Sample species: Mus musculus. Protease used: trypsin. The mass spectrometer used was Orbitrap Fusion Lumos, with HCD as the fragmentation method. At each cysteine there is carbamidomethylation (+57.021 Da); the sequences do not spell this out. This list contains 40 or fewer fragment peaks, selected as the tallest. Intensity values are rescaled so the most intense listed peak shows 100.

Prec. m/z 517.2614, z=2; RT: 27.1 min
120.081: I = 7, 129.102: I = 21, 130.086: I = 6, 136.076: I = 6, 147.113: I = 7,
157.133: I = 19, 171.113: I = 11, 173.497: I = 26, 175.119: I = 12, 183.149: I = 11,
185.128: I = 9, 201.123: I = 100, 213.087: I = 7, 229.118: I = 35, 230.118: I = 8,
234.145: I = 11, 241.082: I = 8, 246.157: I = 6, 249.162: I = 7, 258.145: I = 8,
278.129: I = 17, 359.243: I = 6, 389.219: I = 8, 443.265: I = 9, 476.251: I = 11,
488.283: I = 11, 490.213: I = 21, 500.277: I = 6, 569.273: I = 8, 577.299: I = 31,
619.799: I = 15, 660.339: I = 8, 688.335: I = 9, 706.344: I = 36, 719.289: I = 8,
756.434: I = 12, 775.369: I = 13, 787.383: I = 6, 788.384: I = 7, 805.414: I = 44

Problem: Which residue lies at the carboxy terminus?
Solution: Lysine, written K.

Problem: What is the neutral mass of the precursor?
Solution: (m/z − 1.00728) × 2 = 1032.508 Da.

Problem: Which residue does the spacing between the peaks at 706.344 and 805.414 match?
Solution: That is a gap of 99.070, so it matches valine (V) (residue mass 99.068).

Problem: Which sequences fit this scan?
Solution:
#1 DIVETSNQK: confident

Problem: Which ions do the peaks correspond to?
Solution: y(1)+ (147.113), y(3)+ (389.219), y(4)+ (476.251), y(5)+ (577.299), y(6)+ (706.344), y(7)+ (805.414), b(2)+ (229.118), y(1)-H2O+ (129.102), y(1)-NH3+ (130.086), y(2)-NH3+ (258.145), y(4)-NH3++ (230.118), y(6)-H2O+ (688.335), y(7)-NH3+ (788.384), a(2)+ (201.123)

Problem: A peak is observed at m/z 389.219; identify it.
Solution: The signal at m/z 389.219 corresponds to y(3)+, namely the last 3 residues (NQK), charge 1+.

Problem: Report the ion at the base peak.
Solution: At m/z 201.123 the ion is a(2)+, which denotes the first 2 residues (DI), charge 1+, minus CO.

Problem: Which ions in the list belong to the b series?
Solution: b2.

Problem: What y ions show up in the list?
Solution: y1, y3, y4, y5, y6 and y7.